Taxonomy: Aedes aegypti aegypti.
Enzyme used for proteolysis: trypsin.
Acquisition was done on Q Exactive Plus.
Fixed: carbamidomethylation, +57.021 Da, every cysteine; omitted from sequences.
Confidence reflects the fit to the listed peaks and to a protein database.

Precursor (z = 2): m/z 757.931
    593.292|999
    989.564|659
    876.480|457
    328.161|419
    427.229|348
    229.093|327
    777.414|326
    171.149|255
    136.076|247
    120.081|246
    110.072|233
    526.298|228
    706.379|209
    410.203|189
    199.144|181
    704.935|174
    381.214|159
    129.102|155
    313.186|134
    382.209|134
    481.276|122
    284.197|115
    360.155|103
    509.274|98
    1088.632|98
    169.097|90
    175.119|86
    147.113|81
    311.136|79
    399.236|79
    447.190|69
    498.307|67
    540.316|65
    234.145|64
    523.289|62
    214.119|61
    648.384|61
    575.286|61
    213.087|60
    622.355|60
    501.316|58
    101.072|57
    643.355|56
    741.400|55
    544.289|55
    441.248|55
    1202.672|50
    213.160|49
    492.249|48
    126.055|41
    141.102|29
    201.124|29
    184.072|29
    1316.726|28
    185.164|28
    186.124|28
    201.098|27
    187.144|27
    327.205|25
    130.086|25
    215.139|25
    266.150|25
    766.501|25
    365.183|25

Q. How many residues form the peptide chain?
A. The peptide has 14 residues.

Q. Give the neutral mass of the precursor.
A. It comes to 1513.847 Da, via (m/z − 1.00728) × 2.

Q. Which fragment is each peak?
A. 147.11 is y1 +K | 234.15 is y2 +S | 381.21 is y3 +F | 593.29 is y5 +PD | 706.38 is y6 +L | 777.41 is y7 +A | 876.48 is y8 +V | 989.56 is y9 +I | 1088.63 is y10 +V | 1202.67 is y11 +N | 1316.73 is y12 +N | 199.14 is b2 +VV | 313.19 is b3 +N | 427.23 is b4 +N | 526.30 is b5 +V | 129.10 is y1-H2O | 130.09 is y1-NH3 | 575.29 is y5-H2O | 410.20 is b4-NH3 | 509.27 is b5-NH3 | 622.36 is b6-NH3 | 171.15 is a2 | 399.24 is a4 | 185.16 is internal VI-CO | 186.12 is internal VN-CO | 201.10 is internal NN-CO | 213.09 is internal PD | 213.16 is internal VI | 214.12 is internal VN | 229.09 is internal NN | 284.20 is internal IVA | 328.16 is internal VNN | 360.16 is internal PDF | 441.25 is internal NNVI | 447.19 is internal PDFS | 120.08 is immonium F

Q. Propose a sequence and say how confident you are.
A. VVNNVIVALPDFSK
Conf.: 0.99

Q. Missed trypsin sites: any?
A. Zero.

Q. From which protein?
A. Apolipophorins (5572681, A0A6I8TK86), residues 2440 to 2453 (shared; other genes: 1).